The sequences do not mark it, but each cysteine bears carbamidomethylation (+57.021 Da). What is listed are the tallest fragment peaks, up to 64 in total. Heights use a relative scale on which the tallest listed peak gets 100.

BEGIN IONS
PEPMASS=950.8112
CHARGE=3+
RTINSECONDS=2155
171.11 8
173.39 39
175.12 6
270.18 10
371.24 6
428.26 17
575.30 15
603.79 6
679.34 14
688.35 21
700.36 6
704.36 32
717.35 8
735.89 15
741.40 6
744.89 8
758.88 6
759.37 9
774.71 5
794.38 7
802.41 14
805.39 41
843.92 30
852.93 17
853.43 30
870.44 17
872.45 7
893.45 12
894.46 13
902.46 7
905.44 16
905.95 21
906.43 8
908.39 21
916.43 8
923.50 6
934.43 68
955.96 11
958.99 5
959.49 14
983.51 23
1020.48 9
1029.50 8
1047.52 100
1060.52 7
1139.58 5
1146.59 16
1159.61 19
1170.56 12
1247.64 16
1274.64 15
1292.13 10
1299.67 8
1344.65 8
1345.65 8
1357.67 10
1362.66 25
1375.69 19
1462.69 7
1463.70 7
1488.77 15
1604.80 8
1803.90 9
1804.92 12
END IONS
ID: AVVYDRPGTTVDTIDTVIETEM[+15.9949]GPVR
Reliability: 0.99
Chemical formula: C122H200N32O44S
Calculated mass: 2849.4117 Da
Error: +0.0 ppm
Share of listed intensity explained: 67%
Cleavages seen: 17 of 25
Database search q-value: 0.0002
From protein: GTPase Der (der, A0A0D8FRW3)
Taxon: Ferrimicrobium acidiphilum
Measured neutral mass: 2849.412 Da
Order not shown by the fragments: A1-V2, Y4-T9, T20-E21, P24-V25
Peak assignments:
1047.52  y9
934.43  y8
805.39  y7
843.92  b16-H2O++
853.43  b16++ M+1
1362.66  y12
688.35  b13++
1375.69  b13
1159.61  b11
428.26  y4
852.93  b16++
870.44  y8-CH4SO
1247.64  y11
1146.59  y10
1488.77  b14
575.30  y5
735.89  b14-H2O++
1274.64  b12
679.34  b13-H2O++
959.49  b9
802.41  b15++
893.45  b17-H2O++
270.18  b3
1357.67  b13-H2O
1803.90  b17
744.89  b14++
1029.50  y9-H2O
1345.65  y12-NH3
171.11  b2
1344.65  y12-H2O
916.43  y8-H2O
1060.52  b10
902.46  b17++
175.12  y1
371.24  y3
958.99  b18++

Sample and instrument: The sample originates from Ferrimicrobium acidiphilum DSM 19497. Experimental condition: run type: fraction series; strain: DSM 19497; material: cells; fraction: basic reverse phase fraction 07. Digestion protease: trypsin. Acquisition: HCD on Orbitrap Fusion.